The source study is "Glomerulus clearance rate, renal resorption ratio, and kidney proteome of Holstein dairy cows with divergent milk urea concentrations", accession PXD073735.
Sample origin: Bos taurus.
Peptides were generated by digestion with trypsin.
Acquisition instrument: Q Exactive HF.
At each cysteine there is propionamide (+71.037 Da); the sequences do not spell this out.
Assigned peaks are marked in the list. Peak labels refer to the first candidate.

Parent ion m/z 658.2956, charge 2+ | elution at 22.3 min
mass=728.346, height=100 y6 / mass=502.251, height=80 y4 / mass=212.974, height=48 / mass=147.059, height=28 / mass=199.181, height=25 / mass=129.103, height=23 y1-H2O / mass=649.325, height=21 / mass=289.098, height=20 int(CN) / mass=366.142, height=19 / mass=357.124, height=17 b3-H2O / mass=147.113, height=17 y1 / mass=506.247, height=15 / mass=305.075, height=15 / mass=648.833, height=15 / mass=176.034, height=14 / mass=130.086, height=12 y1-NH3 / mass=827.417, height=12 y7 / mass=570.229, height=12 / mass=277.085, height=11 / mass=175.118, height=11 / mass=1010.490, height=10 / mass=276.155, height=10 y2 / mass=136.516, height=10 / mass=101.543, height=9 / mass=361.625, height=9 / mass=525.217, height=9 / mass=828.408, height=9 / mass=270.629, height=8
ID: EACNVPEPEEK (0.99)
Molecular formula: C54H86N14O22S | Calculated mass: 1314.5762 Da | Error: +0.4 ppm | Bonds covered: 5 of 10 | Neutral mass: 1314.577 Da